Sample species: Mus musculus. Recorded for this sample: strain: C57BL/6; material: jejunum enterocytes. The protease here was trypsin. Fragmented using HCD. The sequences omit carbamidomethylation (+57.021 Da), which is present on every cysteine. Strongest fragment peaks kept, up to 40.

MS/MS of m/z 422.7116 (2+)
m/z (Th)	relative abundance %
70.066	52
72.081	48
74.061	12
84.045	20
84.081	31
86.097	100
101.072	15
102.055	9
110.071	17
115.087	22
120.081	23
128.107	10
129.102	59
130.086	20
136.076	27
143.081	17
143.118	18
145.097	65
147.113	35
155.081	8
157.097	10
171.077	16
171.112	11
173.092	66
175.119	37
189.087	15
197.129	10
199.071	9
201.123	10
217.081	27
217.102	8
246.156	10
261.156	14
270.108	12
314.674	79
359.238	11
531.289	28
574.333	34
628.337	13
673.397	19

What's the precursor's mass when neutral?
843.409 Da = 2 × (m/z − 1.00728).

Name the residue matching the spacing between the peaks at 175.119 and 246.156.
The interval measures 71.037 and matches alanine (A), residue mass 71.037.

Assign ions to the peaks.
ion	m/z
y1 +R	175.119
y2 +A	246.156
y3 +L	359.238
y5 +GD	531.289
y6 +P	628.337
y6 2+	314.674
b2 +ES	217.081
b2-H2O	199.071
a1	102.055
a2	189.087
internal PGD	270.108
immonium P	70.066
immonium E-H2O	84.045
immonium L/I	86.097

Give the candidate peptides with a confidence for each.
ESPGDLAR
Est. probability: 99%

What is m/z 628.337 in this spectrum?
It is y6 at m/z 628.337: the last 6 residues (PGDLAR), charge 1+.

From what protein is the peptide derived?
Zinc finger ZZ-type and EF-hand domain-containing protein 1 (Zzef1, Q5SSH7), residues 232 to 239.

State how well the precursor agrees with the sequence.
Error in ppm: 0.0 (calculated m/z 422.7116).

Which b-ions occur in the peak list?
b2.